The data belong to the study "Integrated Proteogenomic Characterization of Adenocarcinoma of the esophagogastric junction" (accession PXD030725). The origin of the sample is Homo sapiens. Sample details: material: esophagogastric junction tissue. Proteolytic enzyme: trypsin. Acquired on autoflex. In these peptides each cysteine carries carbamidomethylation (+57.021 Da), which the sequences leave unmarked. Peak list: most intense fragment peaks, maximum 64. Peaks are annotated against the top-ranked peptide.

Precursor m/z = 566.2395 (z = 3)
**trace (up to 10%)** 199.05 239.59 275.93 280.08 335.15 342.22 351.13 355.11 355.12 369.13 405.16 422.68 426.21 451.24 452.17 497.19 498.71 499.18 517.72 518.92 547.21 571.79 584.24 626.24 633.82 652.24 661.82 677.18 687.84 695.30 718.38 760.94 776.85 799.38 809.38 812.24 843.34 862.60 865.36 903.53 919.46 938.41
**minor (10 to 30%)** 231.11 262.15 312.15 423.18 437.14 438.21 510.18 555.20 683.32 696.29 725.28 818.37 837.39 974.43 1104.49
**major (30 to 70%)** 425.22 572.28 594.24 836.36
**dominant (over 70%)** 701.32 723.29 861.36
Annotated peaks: 262.15 y_2 +SR | 425.22 y_3 +Y | 572.28 y_4 +F | 701.32 y_5 +E | 861.36 y_6 +C | 974.43 y_7 +L | 594.24 b_6 | 723.29 b_7 +E | 836.36 b_8 +L | 498.71 b_9 2+ +C | 683.32 y_5-H2O | 843.34 y_6-H2O | 422.68 y_6-NH3 2+ | 351.13 b_3-H2O | 818.37 b_8-H2O | 437.14 internal-CEF
Top hit: AHCGPAELCEFYSR
Match probability: 99%
Modifications: only the fixed ones | Elemental formula: C72H105N21O23S2 | Precursor mass error: -9.8 ppm | Protein's organism: Homo sapiens | Measured neutral mass: 1695.697 Da | Order not fixed by the main ion series: A1-A6, S13-R14